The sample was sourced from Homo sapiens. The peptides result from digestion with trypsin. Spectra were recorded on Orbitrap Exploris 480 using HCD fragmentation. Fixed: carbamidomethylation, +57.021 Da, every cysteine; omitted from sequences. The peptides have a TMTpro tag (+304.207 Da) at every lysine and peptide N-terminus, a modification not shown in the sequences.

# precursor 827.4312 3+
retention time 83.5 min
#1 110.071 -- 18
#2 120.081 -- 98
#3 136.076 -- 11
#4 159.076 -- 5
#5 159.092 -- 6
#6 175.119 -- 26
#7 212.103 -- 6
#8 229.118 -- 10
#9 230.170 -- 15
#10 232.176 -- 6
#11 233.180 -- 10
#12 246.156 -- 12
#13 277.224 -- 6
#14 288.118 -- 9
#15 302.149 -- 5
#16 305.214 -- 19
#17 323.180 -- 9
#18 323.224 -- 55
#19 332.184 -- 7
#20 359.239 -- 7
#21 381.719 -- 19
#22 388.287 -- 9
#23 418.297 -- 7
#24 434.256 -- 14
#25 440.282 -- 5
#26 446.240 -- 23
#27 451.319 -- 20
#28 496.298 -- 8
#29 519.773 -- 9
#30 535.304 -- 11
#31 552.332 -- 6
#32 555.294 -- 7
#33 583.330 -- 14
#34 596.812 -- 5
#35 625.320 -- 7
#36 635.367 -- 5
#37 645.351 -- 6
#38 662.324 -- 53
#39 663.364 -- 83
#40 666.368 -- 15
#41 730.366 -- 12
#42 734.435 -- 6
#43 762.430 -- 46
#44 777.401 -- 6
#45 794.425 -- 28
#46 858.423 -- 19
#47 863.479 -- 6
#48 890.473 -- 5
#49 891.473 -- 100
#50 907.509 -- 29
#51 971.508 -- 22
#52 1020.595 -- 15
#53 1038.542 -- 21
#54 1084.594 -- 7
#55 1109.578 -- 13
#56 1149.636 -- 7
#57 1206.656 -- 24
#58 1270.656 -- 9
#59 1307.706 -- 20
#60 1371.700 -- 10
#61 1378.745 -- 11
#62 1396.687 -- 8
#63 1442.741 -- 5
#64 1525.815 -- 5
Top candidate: ETQVEFATGEILQM[+15.9949]SHIAR
ID confidence: near certain, 99%
Modified residues: oxidation on M14; Molecular formula: C101[13C]7H175N27[15N]2O35S; Monoisotopic mass: 2479.2702 Da; Intensity explained: 71%; Source protein: Hemicentin-1 (HMCN1, Q96RW7); Position in protein: 4958-4976; Species: Homo sapiens; Observed mass: 2479.272 Da; Order not shown by the fragments: G9-E10
Annotated peaks: 110.07 immonium H, 120.08 immonium F, 159.08 int. TG, 175.12 y1, 229.12 int. VE, 246.16 y2, 288.12 int. TGE, 305.21 tag ion, 359.24 y3, 434.26 b1, 496.30 y4, 535.30 b2, 583.33 y5, 635.37 a3, 645.35 b3-H2O, 663.36 b3, 666.37 y6-CH4SO, 730.37 y6, 734.44 a4, 762.43 b4, 794.43 y7-CH4SO, 858.42 y7, 863.48 a5, 891.47 b5, 907.51 y8-CH4SO, 971.51 y8, 1020.60 y9-CH4SO, 1038.54 b6, 1084.59 y9, 1109.58 b7, 1149.64 y10-CH4SO, 1206.66 y11-CH4SO, 1270.66 y11, 1307.71 y12-CH4SO, 1371.70 y12, 1378.75 y13-CH4SO, 1396.69 b10, 1442.74 y13, 1525.82 y14-CH4SO